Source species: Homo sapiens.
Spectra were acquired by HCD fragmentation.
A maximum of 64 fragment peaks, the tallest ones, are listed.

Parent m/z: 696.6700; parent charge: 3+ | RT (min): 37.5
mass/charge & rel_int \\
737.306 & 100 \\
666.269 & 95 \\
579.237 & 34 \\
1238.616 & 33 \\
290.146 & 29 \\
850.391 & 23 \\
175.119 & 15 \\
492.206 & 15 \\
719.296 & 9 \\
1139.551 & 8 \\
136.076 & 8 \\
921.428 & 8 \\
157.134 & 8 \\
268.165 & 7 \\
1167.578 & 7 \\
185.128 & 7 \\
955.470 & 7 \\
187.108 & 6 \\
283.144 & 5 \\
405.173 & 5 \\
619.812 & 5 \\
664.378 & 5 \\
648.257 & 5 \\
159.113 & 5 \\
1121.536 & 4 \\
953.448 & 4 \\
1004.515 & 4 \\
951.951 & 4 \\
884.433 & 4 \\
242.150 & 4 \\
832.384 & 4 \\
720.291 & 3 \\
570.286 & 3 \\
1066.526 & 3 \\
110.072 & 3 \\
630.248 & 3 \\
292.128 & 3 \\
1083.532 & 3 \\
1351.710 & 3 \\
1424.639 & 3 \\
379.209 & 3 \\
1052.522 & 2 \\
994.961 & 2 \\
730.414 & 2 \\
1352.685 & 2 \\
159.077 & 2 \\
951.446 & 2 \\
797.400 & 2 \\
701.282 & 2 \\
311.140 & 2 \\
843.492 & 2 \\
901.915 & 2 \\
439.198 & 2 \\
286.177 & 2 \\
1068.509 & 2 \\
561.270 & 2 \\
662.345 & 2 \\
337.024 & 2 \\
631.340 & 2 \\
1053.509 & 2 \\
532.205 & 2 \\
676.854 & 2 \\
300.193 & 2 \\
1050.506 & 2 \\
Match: VSVLQHPEGGYAIASSSDDR 99%
Modifications: none; Calculated monoisotopic mass: 2086.9920 Da; Precursor mass error: -1.8 ppm; Explained intensity: 85%; Protein match: Ubiquitin-like modifier-activating enzyme ATG7 (ATG7, O95352); Protein positions: 592-611; Neutral mass: 2086.988 Da; Stretches of unproven order: L4-H6, P7-G10
Annotated peaks:
110.072 imm. H
136.076 imm. Y
157.134 int(AI-CO)
159.077 int(AS)
159.113 a2
175.119 y1
185.128 int(AI)
187.108 b2
242.150 int(LQ)
268.165 b3-H2O
286.177 b3
290.146 y2
292.128 int(GYA)
300.193 int(SVL)
379.209 int(LQH)
405.173 y3
492.206 y4
579.237 y5
619.812 b12++
648.257 y6-H2O
664.378 b6
666.269 y6
719.296 y7-H2O
737.306 y7
832.384 y8-H2O
850.391 y8
901.915 y17++
921.428 y9
951.446 y18++
951.951 y18++ isotope
994.961 y19++
1004.515 b10
1167.578 b11
1238.616 b12
1351.710 b13
1424.639 y14